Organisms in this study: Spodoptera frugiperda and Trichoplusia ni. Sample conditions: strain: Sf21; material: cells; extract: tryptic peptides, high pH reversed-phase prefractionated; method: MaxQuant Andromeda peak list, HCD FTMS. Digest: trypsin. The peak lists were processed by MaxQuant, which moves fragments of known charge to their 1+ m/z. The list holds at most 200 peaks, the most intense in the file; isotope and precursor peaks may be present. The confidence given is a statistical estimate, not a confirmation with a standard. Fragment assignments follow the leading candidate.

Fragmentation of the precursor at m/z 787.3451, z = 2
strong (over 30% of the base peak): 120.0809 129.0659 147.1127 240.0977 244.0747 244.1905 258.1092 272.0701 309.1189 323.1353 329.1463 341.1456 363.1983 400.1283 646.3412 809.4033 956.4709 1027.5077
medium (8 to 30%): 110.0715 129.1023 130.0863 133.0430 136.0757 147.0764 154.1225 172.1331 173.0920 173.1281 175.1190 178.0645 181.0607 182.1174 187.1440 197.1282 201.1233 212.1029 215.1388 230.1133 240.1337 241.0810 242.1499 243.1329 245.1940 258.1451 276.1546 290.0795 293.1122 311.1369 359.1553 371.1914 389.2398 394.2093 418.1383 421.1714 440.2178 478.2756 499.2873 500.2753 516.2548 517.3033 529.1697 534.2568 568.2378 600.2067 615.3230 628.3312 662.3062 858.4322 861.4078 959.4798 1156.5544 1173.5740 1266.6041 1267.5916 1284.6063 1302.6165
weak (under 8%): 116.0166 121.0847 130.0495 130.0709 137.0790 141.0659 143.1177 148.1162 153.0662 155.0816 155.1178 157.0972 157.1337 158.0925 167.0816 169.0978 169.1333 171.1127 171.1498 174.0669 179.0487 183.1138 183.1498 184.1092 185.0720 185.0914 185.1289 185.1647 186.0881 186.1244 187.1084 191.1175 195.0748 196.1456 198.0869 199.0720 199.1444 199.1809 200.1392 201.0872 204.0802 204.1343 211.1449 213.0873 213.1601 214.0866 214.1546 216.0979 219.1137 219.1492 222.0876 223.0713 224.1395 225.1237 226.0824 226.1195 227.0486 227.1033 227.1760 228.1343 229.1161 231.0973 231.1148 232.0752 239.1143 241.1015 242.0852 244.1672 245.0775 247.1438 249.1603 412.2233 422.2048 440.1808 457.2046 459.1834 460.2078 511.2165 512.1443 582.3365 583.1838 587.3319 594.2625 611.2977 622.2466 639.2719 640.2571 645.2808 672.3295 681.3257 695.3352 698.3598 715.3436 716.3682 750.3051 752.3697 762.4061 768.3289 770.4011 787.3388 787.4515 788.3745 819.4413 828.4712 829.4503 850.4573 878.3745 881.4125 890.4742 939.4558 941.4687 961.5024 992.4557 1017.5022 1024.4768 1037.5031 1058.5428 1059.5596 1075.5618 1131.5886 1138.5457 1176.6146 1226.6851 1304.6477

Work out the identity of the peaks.
147.1127: y1
276.1546: y2
389.2398: y3
517.3033: y4
646.3412: y5
809.4033: y6
956.4709: y7
1027.5077: y8
1156.5544: y9
1284.6063: y10
290.0795: b2
418.1383: b3
129.1023: y1-H2O
130.0863: y1-NH3
258.1451: y2-H2O
499.2873: y4-H2O
500.2753: y4-NH3
628.3312: y5-H2O
939.4558: y7-NH3
1138.5457: y9-H2O
1266.6041: y10-H2O
1267.5916: y10-NH3
272.0701: b2-H2O
400.1283: b3-H2O
529.1697: b4-H2O
600.2067: b5-H2O
311.1369: internal QEA-H2O
329.1463: internal QEA
371.1914: internal EQL
421.1714: internal YEQ
440.1808: internal FYE
511.2165: internal EAFY
534.2568: internal YEQL
568.2378: internal FYEQ
120.0809: F immonium
133.0430: C(cam) immonium
136.0757: Y immonium
121.0847: F immonium 13C
137.0790: Y immonium 13C
148.1162: y1 13C

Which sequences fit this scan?
EC(cam)QEAFYEQLEK (firm)

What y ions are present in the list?
y1, y2, y3, y4, y5, y6, y7, y8, y9 and y10.

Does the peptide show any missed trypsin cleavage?
Missed cleavages: none.